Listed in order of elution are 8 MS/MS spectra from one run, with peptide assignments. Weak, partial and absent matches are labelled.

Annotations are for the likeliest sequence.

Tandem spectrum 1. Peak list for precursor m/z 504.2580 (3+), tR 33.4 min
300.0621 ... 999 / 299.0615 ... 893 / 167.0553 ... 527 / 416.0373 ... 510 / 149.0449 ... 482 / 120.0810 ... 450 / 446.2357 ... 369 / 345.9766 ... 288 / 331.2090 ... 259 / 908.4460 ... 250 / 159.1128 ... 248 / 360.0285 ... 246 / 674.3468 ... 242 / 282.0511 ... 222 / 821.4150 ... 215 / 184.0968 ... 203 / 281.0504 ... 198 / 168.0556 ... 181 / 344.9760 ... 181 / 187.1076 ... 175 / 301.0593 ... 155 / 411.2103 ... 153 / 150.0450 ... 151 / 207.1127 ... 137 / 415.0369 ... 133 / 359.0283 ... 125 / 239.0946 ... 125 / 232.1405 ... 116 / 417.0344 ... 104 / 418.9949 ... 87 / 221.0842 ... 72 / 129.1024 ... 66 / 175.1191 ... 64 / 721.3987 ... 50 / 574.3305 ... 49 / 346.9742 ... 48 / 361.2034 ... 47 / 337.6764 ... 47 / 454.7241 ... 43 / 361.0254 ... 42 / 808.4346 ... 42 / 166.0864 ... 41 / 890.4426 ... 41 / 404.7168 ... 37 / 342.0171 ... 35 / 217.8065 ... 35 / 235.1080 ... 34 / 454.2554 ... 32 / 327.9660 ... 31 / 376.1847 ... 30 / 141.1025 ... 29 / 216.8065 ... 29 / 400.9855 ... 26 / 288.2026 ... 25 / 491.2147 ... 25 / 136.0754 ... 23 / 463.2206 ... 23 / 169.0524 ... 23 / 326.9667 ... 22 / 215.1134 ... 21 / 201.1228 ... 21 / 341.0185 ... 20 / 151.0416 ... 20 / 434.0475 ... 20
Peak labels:
175.1191 y1 +R
232.1405 y2 +G
331.2090 y3 +V
446.2357 y4 +D
674.3468 y5 +K[+100.0160]
337.6764 y5^2
821.4150 y6 +F
411.2103 y6^2
908.4460 y7 +S
454.7241 y7^2
215.1134 y2-NH3
890.4426 y7-H2O
463.2206 internal SFK[+100.0160]
491.2147 internal FK[+100.0160]D
120.0810 immonium F
Top hit: DQFLVSFK[+100.0160]DVGR, fairly high

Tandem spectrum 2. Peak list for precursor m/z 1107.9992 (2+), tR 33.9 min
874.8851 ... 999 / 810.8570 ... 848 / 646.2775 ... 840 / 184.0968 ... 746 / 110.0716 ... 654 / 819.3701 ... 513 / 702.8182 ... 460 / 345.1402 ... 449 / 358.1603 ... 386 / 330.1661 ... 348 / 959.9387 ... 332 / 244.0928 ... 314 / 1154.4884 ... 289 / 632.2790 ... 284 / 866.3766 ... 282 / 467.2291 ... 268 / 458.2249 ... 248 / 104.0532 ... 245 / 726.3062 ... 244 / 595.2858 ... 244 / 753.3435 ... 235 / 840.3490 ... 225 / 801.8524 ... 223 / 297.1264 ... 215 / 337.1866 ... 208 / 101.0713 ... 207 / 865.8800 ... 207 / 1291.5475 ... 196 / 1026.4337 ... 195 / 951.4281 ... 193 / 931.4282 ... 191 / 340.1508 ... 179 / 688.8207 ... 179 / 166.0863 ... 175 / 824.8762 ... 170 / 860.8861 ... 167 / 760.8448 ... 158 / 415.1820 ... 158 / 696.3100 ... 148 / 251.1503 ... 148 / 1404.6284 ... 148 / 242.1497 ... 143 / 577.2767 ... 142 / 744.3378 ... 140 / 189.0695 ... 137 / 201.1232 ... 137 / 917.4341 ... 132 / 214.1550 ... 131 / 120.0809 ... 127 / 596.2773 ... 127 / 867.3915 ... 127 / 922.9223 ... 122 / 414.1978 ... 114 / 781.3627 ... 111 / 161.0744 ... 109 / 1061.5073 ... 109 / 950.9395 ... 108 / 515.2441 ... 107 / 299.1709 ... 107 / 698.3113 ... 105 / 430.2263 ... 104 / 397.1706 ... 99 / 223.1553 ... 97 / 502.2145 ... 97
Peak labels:
166.0863 y1 +F
297.1264 y2 +M
467.2291 y4 +IG
595.2858 y5 +Q
1061.5073 y9
358.1603 b2 +K[+100.0160]E
415.1820 b3 +G
502.2145 b4 +S
726.3062 b6 +SH
840.3490 b7 +N
1026.4337 b8 +W
1154.4884 b9 +Q
1291.5475 b10 +H
646.2775 b10^2
1404.6284 b11 +I
702.8182 b11^2
753.3435 b12^2 +T
810.8570 b13^2 +D
874.8851 b14^2 +Q
931.4282 b15^2 +I
959.9387 b16^2 +G
340.1508 b2-H2O
397.1706 b3-H2O
744.3378 b12-H2O^2
801.8524 b13-H2O^2
865.8800 b14-H2O^2
866.3766 b14-NH3^2
922.9223 b15-NH3^2
950.9395 b16-H2O^2
951.4281 b16-NH3^2
201.1232 a1
330.1661 a2
698.3113 a6
161.0744 internal GM-CO
189.0695 internal GM
214.1550 internal QI-CO
223.1553 internal HI-CO
242.1497 internal QI
244.0928 internal DQ
251.1503 internal HI
299.1709 internal QIG
345.1402 internal TDQ
414.1978 internal DQIG
458.2249 internal ITDQ
101.0713 immonium Q
104.0532 immonium M
110.0716 immonium H
120.0809 immonium F
Top hit: K[+100.0160]EGSSHNWQHITDQIGMF, fairly high

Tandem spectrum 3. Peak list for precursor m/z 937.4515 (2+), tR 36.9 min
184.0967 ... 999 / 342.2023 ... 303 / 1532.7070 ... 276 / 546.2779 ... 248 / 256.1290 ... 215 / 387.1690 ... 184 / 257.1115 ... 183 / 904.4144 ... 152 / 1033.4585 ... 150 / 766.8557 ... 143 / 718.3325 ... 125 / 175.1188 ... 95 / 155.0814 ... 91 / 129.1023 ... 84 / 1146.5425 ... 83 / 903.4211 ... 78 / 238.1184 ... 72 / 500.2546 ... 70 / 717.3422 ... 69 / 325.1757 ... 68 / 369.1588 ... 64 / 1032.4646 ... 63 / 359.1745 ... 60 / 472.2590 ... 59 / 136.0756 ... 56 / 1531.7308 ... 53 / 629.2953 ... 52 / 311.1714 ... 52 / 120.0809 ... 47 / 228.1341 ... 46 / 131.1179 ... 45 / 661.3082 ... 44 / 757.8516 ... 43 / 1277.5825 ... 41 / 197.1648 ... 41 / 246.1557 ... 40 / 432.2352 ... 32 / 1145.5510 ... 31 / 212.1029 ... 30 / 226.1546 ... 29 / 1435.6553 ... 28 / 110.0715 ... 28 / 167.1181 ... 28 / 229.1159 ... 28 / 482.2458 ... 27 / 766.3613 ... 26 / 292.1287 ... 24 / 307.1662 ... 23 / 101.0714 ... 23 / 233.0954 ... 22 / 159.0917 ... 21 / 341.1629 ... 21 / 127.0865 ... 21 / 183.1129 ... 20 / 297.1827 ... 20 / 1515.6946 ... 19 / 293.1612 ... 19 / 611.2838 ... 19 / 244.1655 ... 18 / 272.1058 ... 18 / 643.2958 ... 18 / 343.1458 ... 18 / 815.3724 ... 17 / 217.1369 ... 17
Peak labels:
175.1188 y1 +R
246.1557 y2 +A
432.2352 y3 +W
546.2779 y4 +N
661.3082 y5 +N[+0.9840]
718.3325 y6 +G
904.4144 y7 +W
1033.4585 y8 +E
1146.5425 y9 +I
1277.5825 y10 +M
1435.6553 y12 +GT
1532.7070 y13 +P
766.8557 y13^2
342.2023 b2 +LK[+100.0160]
1515.6946 y13-NH3
757.8516 y13-H2O^2
325.1757 b2-NH3
238.1184 internal PGT-H2O
256.1290 internal PGT
387.1690 internal PGTM
500.2546 internal PGTMI
159.0917 immonium W
Top hit: LK[+100.0160]PGTMIEWGN[+0.9840]NWAR, fairly high

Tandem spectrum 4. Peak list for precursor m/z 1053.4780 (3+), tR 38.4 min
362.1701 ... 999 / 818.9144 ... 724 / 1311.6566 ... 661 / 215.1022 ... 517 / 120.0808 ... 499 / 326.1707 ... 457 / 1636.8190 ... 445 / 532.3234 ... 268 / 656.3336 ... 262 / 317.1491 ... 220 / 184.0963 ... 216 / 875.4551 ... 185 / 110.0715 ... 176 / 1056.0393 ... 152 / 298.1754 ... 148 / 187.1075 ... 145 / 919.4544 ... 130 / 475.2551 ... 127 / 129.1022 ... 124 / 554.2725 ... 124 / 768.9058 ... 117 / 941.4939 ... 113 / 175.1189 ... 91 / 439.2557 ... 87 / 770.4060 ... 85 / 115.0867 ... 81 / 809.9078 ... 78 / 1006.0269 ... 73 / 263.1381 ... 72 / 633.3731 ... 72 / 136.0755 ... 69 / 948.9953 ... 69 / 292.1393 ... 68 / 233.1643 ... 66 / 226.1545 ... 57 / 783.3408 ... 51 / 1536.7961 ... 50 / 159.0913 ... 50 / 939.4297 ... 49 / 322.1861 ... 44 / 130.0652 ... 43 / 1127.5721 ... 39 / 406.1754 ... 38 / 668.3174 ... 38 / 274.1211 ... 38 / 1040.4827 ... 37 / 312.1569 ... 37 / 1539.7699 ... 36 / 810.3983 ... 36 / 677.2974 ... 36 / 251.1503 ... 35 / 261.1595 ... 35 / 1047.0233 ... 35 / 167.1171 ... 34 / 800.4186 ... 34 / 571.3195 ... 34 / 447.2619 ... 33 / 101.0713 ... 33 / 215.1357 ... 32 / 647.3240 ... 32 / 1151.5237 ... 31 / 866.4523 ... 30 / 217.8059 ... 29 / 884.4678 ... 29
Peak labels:
263.1381 y2 +PF
554.2725 y5 +PGH
668.3174 y6 +N
783.3408 y7 +D
939.4297 y9 +GV
1040.4827 y10 +T
274.1211 b2 +LC[+57.0215]
1151.5237 y11-NH3
101.0713 immonium Q
110.0715 immonium H
120.0808 immonium F
159.0913 immonium W
Top hit: LC[+57.0215]DK[+100.0160]TTPTGWTLDQC[+57.0215]IQTGVDNPGHPF, low

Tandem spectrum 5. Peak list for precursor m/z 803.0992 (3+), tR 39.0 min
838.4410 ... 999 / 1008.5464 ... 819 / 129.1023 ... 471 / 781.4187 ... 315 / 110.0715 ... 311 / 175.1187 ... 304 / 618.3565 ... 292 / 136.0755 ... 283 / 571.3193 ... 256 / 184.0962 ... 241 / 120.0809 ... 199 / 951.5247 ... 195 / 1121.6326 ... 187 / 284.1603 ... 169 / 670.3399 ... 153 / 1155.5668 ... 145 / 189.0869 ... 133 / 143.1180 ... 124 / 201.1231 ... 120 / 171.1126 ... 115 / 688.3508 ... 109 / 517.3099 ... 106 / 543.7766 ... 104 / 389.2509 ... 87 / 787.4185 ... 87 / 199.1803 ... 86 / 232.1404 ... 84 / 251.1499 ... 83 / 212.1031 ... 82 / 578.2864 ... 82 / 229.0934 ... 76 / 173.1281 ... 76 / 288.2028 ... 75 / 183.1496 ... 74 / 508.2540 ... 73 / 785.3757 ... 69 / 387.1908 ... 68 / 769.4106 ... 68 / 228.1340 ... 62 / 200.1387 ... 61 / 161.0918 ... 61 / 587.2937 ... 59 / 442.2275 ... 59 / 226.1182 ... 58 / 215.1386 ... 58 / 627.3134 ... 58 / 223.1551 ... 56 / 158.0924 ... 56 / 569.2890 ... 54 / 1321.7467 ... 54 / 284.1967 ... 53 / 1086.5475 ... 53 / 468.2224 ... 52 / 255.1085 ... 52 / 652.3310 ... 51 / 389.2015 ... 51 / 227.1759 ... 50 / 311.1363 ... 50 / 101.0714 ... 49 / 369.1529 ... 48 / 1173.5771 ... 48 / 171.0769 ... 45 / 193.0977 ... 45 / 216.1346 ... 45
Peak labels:
175.1187 y1 +R
288.2028 y2 +L
389.2509 y3 +T
517.3099 y4 +Q
618.3565 y5 +T
781.4187 y6 +Y
838.4410 y7 +G
951.5247 y8 +L
1008.5464 y9 +G
1121.6326 y10 +I
1321.7467 y12 +SL
189.0869 b2 +TS
389.2015 b4 +LS
688.3508 b6 +AK[+100.0160]
787.4185 b7 +V
508.2540 b9^2 +NN
1086.5475 b10 +A
543.7766 b10^2
1173.5771 b11 +S
587.2937 b11^2
158.0924 y1-NH3
171.0769 b2-H2O
284.1603 b3-H2O
442.2275 b5-H2O
670.3399 b6-H2O
769.4106 b7-H2O
1155.5668 b11-H2O
578.2864 b11-H2O^2
161.0918 a2
143.1180 internal IG-CO
171.1126 internal IG
173.1281 internal SL-CO
199.1803 internal LI-CO
201.1231 internal SL
215.1386 internal TL
227.1759 internal LI
228.1340 internal GLG
229.0934 internal NN
284.1967 internal LIG
101.0714 immonium Q
136.0755 immonium Y
Top hit: TSLSAK[+100.0160]VNNASLIGLGYTQTLR, fairly high

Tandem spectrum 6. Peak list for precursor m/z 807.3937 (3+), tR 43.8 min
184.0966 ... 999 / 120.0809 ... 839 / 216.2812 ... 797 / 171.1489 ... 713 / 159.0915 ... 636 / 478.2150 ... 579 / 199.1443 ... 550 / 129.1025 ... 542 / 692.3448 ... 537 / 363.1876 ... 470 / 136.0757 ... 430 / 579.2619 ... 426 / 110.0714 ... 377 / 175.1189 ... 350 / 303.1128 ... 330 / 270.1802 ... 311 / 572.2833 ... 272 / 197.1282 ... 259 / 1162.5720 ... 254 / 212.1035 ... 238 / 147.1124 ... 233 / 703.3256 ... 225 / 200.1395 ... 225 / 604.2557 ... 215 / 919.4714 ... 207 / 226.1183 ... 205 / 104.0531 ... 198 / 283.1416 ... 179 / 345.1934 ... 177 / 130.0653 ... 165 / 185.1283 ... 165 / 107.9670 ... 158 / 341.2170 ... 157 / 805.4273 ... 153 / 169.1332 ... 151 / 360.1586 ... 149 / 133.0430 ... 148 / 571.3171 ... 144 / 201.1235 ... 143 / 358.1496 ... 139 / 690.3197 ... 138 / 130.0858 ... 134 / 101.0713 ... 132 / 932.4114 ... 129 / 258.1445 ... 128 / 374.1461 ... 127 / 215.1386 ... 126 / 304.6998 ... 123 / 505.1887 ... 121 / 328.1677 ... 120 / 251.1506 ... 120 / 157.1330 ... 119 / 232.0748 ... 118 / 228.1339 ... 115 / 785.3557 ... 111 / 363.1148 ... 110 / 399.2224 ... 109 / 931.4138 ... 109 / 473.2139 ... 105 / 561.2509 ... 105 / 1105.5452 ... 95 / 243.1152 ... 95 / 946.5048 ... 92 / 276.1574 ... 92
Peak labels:
147.1124 y1 +K
276.1574 y2 +E
363.1876 y3 +S
478.2150 y4 +N[+0.9840]
579.2619 y5 +T
692.3448 y6 +L
805.4273 y7 +I
919.4714 y8 +N
1105.5452 y9 +W
1162.5720 y10 +G
199.1443 b2 +VV
270.1802 b3 +A
341.2170 b4 +A
572.2833 b6 +C[+57.0215]A
703.3256 b7 +M
129.1025 y1-H2O
130.0858 y1-NH3
258.1445 y2-H2O
561.2509 y5-H2O
171.1489 a2
303.1128 internal AAC[+57.0215]
328.1677 internal MPV
358.1496 internal GWN
363.1148 internal C[+57.0215]AM
374.1461 internal AAC[+57.0215]A
104.0531 immonium M
133.0430 immonium C(cam)
159.0915 immonium W
Top hit: VVAAC[+57.0215]AMPVMK[+100.0160]GWNILTN[+0.9840]SEK, low

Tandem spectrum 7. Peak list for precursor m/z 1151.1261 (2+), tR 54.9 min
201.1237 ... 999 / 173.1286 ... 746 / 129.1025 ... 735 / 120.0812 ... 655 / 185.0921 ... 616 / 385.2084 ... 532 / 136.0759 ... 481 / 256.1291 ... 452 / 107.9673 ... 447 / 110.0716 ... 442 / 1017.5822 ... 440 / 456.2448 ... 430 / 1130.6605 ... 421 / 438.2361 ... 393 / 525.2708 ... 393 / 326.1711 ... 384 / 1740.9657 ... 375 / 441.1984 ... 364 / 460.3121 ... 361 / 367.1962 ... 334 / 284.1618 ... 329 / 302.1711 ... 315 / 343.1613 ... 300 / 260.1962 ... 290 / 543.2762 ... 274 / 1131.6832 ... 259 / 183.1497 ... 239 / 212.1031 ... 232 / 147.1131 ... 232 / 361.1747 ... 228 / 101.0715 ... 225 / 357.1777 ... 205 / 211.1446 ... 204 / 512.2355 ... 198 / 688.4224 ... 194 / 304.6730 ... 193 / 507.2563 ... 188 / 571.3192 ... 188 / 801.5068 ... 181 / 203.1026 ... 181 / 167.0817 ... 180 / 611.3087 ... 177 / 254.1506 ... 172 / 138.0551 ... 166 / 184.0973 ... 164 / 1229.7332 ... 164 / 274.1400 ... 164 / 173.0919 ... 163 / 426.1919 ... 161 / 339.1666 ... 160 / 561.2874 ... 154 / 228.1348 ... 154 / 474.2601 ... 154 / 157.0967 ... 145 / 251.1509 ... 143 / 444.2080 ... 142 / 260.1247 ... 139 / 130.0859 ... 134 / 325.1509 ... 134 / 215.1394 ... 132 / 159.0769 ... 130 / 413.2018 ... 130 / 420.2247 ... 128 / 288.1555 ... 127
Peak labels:
147.1131 y1 +K
260.1962 y2 +L
460.3121 y4 +TV
688.4224 y5 +K[+100.0160]
801.5068 y6 +L
1017.5822 y8 +SE
1130.6605 y9 +L
1229.7332 y10 +V
1740.9657 y15
201.1237 b2 +TV
302.1711 b3 +T
474.2601 b5 +TA
561.2874 b6 +S
129.1025 y1-H2O
130.0859 y1-NH3
284.1618 b3-H2O
385.2084 b4-H2O
456.2448 b5-H2O
543.2762 b6-H2O
173.1286 a2
256.1291 internal ASP
260.1247 internal TAS
274.1400 internal TTA
326.1711 internal PLD
357.1777 internal TASP
413.2018 internal SPLD
441.1984 internal PLDD
512.2355 internal PLDDA
Top hit: TVTTASPLDDAVLSELK[+100.0160]TVLK, fairly high

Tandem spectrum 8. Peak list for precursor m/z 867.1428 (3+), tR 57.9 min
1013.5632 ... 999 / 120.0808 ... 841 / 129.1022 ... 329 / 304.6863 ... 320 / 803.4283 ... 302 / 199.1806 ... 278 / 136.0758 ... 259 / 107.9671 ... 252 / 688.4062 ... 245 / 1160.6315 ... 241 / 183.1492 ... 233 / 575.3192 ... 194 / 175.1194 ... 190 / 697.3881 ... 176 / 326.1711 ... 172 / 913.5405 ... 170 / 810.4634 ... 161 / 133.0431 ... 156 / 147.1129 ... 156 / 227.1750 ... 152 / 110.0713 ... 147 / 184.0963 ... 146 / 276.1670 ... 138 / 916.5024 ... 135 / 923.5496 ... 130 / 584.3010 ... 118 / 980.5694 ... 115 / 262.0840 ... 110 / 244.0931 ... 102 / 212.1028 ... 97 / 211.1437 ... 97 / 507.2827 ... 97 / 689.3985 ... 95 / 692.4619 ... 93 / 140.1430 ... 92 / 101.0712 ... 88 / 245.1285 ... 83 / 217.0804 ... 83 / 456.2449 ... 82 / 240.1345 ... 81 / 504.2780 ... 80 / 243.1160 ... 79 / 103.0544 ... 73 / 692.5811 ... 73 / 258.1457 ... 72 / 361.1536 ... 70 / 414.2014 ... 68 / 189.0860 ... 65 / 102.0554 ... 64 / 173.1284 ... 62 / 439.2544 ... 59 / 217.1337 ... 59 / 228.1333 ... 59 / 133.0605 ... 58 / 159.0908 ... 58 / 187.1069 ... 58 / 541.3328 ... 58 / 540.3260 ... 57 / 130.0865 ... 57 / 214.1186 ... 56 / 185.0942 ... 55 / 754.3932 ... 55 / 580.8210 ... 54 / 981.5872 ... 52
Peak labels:
175.1194 y1 +R
276.1670 y2 +T
504.2780 y3 +K[+100.0160]
575.3192 y4 +A
688.4062 y5 +L
803.4283 y6 +D
916.5024 y7 +I
1013.5632 y8 +P
507.2827 y8^2
1160.6315 y9 +F
580.8210 y9^2
227.1750 b2 +LI
456.2449 b5 +N[+0.9840]GG
697.3881 b8 +IAG
810.4634 b9 +L
923.5496 b10 +I
980.5694 b11 +G
199.1806 a2
183.1492 internal PI-CO
211.1437 internal PI
217.1337 internal FP-CO
228.1333 internal GGI
240.1345 internal GVT-H2O
245.1285 internal FP
258.1457 internal GVT
262.0840 internal TC[+57.0215]
326.1711 internal PID
361.1536 internal VTC[+57.0215]
439.2544 internal PIDL
120.0808 immonium F
133.0431 immonium C(cam)
Top hit: LIN[+0.9840]GGIAGLIGVTC[+57.0215]VFPIDLAK[+100.0160]TR, low

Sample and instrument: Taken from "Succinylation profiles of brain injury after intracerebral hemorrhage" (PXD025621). organism=Mus musculus. The study asks how lysine succinylation of brain proteins changes after intracerebral hemorrhage in mice. Hemorrhage was induced by collagenase injection into the left striatum, with saline-injected sham controls. Brain tissue was taken 3 days later for label-free quantitative succinylproteomics, with three biological replicates per group. The enzyme used for digestion was trypsin. Acquired on Q Exactive HF with HCD.